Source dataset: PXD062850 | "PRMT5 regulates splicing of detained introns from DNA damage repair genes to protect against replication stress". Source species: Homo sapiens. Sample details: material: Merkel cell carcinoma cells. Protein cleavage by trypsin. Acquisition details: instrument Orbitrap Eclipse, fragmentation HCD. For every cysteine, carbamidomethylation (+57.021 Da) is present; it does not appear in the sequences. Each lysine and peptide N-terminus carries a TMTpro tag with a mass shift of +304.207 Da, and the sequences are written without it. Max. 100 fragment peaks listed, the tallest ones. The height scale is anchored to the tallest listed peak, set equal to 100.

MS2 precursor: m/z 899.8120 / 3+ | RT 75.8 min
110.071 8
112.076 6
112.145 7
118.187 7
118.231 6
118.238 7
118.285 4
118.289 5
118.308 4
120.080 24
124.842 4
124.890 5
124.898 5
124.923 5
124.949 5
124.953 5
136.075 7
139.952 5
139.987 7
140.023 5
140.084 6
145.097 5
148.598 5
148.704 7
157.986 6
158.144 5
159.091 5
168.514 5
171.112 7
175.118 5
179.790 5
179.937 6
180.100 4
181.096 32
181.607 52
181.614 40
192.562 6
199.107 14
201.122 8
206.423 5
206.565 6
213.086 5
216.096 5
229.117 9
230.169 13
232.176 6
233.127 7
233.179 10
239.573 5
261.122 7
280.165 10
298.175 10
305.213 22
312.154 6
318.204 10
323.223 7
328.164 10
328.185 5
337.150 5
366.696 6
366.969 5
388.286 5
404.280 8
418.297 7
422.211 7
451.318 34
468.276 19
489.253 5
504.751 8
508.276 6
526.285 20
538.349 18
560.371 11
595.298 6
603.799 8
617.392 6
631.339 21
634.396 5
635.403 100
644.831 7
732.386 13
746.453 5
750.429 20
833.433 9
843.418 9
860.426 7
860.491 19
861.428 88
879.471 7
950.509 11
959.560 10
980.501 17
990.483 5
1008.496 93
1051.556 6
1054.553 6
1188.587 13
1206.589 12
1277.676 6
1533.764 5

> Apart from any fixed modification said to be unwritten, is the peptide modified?
No, none to report.

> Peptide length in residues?
A total of 18 residues.

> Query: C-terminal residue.
K, lysine.

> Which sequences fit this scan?
YYTEFPTVLDITAEDPSK (prob. 0.99)

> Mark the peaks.
  120.080 F immonium
  136.075 Y immonium
  171.112 internal PT-CO
  181.096 internal PT-H2O
  199.107 internal PT
  201.122 internal TV
  213.086 internal DP
  229.117 internal LD
  280.165 internal PTV-H2O
  298.175 internal PTV
  305.213 cleaved tag
  318.204 y3^2+
  328.185 internal VLD
  451.318 y1
  468.276 b1
  526.285 y7^2+
  538.349 y2
  617.392 y3-H2O
  631.339 b2
  635.403 y3
  732.386 b3
  750.429 y4
  833.433 a4
  843.418 b4-H2O
  861.428 b4
  879.471 y5
  950.509 y6
  980.501 a5
  990.483 b5-H2O
  1008.496 b5
  1051.556 y7
  1188.587 b7-H2O
  1206.589 b7
  1533.764 b10

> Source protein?
Histone acetyltransferase type B catalytic subunit (HAT1, O14929), residues 263 to 280.

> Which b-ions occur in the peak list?
b1, b2, b3, b4, b5, b7 and b10.

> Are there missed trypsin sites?
There are none.